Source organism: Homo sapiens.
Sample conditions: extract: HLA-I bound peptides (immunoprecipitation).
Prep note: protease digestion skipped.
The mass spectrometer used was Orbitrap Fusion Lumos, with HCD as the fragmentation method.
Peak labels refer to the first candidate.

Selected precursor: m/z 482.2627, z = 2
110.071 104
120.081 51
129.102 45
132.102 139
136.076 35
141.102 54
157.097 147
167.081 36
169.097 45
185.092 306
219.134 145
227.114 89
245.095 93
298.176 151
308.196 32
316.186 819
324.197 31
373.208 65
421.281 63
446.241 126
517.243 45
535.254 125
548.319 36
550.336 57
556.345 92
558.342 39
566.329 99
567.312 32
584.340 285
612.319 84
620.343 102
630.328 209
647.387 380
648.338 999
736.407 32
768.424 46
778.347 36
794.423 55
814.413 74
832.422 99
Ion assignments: 132.102 is y1 +L; 219.134 is y2 +S; 316.186 is y3 +P; 535.254 is b5; 648.338 is b6 +L; 832.422 is b8 +PS; 298.176 is y3-18; 517.243 is b5-18; 584.340 is b6-64; 630.328 is b6-18; 768.424 is b8-64; 814.413 is b8-18; 620.343 is a6; 157.097 is PS-28 internal; 167.081 is PS-18 internal; 185.092 is PS internal; 373.208 is ASTL internal
First choice: KM(ox)ASTLPSL (high)
Chemical formula: C41H74N10O14S
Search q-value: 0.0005
Organism: Homo sapiens
Neutral mass: 962.511 Da
Residues whose order the peaks leave open: K1-T5
Looks chimeric with: APM(ox)PPIIHA (2+, m/z 481.76): 169.097 is b2; 227.114 is y2; 550.336 is y5; 647.387 is y6; 736.407 is b7; 794.423 is y7